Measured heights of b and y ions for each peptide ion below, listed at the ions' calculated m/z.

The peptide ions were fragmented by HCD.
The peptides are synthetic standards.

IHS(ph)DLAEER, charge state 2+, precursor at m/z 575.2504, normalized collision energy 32
175.1190 8 y1
251.1503 43 b2
304.1616 19 y2
418.1486 2 b3
433.2041 4 y3
504.2412 10 y4
518.7084 100 y8^2+
533.1755 5 b4
617.3253 15 y5
646.2596 2 b5
717.2968 2 b6
732.3522 15 y6
846.3394 2 b7
899.3506 28 y7

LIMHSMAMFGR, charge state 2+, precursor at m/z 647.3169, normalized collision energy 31
175.1190 6 y1
227.1754 29 b2
232.1404 4 y2
358.2159 1 b3
379.2088 5 y3
468.7126 64 y8^2+
495.2748 6 b4
510.2493 8 y4
534.2328 40 y9^2+
581.2864 15 y5
582.3068 6 b5
590.7748 11 y10^2+
712.3269 32 y6
784.3844 3 b7
799.3589 100 y7
915.4249 1 b8
936.4178 50 y8
1067.4584 40 y9
1180.5424 1 y10

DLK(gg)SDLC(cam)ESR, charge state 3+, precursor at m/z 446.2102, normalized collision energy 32
175.1190 28 y1
229.1183 12 b2
236.1317 1 b3^2+
262.1510 45 y2
276.1158 7 y4^2+
332.6578 3 y5^2+
337.1612 3 b5^2+
391.1936 56 y3
471.2562 21 b3
551.2242 100 y4
554.7562 12 y8^2+
558.2882 10 b4
664.3083 31 y5
673.3151 11 b5
779.3352 26 y6
786.3992 4 b6
866.3672 29 y7

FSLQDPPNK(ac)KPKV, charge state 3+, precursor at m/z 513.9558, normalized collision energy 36
235.1077 12 b2
246.1812 4 y2
343.2340 11 y3
426.7687 21 y7^2+
471.3289 6 y4
475.2951 100 y8^2+
591.2773 3 b5
641.4344 3 y5
755.4774 6 y6
852.5302 22 y7
949.5829 43 y8
1064.6099 4 y9

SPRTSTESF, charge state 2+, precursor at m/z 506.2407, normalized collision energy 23
166.0863 48 y1
185.0921 2 b2
253.1183 73 y2
341.1932 5 b3
380.1852 9 b7^2+
382.1609 4 y3
423.7012 32 b8^2+
442.2408 2 b4
462.7247 5 y8^2+
529.2729 6 b5
630.3206 15 b6
671.2883 4 y6
759.3632 100 b7
827.3893 3 y7
846.3952 60 b8
924.4421 1 y8

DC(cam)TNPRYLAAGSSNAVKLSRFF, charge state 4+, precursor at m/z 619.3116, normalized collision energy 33
166.0863 44 y1
276.0649 64 b2
313.1547 7 y2
372.6583 7 b6^2+
377.1125 6 b3
399.2371 21 y6^2+
448.7713 9 y7^2+
454.1900 4 b7^2+
469.2558 15 y3
484.2898 6 y8^2+
491.1555 2 b4
510.7320 3 b8^2+
541.3113 10 y9^2+
556.2878 35 y4
584.8273 15 y10^2+
610.2798 4 b11^2+
628.3433 17 y11^2+
629.6794 8 y17^3+
656.8541 60 y12^2+
662.0303 78 y18^3+
669.3719 66 y5
692.3726 53 y13^2+
700.0446 37 y19^3+
727.8912 45 y14^2+
733.7272 89 y20^3+
744.3093 9 b6
784.4332 6 y15^2+
787.0707 3 y21^3+
797.4669 100 y6
896.5353 26 y7
907.3727 9 b7
967.5724 9 y8
1020.4567 4 b8
1081.6152 4 y9
1168.6473 3 y10

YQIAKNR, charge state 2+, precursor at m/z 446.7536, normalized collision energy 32
175.1190 24 y1
289.1619 6 y2
292.1292 44 b2
301.1927 5 y5^2+
365.2219 5 y6^2+
405.2133 2 b3
417.2568 15 y3
488.2939 57 y4
601.3780 100 y5
729.4366 12 y6

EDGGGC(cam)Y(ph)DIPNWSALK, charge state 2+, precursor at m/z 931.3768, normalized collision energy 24
147.1128 4 y1
260.1969 3 y2
331.2340 4 y3
418.2660 11 y4
604.3453 4 y5
718.3882 1 y6
723.8098 5 y11^2+
752.3206 1 y12^2+
780.8312 2 y13^2+
809.3420 9 y14^2+
815.4410 100 y7
819.2015 1 b7
866.8555 1 y15^2+
928.5251 6 y8
934.2285 5 b8
1043.5520 7 y9
1047.3125 20 b9
1286.5817 7 y10
1446.6123 2 y11
1503.6338 1 y12

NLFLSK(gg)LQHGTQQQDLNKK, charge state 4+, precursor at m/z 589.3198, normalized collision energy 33
147.1128 15 y1
228.1343 38 b2
275.2078 11 y2
375.2027 24 b3
389.2507 14 y3
501.2724 5 y8^2+
502.3347 21 y4
575.3188 4 b5
580.3069 19 y10^2+
593.9869 8 y14^3+
617.3617 22 y5
622.9976 30 y15^3+
648.8364 25 y11^2+
660.6922 25 y16^3+
709.7150 22 y17^3+
712.8657 11 y12^2+
745.4203 14 y6
747.4097 6 y18^3+
769.4077 35 y13^2+
873.4789 15 y7
890.4766 22 y14^2+
933.9927 100 y15^2+
990.5347 13 y16^2+
1001.5374 12 y8
1159.6066 13 y10
1296.6655 8 y11

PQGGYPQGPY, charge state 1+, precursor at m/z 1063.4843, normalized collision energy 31
182.0812 2 y1
226.1186 59 b2
279.1339 14 y2
283.1401 31 b3
336.1554 31 y3
340.1616 12 b4
464.2140 4 y4
503.2249 26 b5
561.2667 100 y5
600.2776 6 b6
724.3301 9 y6
728.3362 10 b7
785.3577 5 b8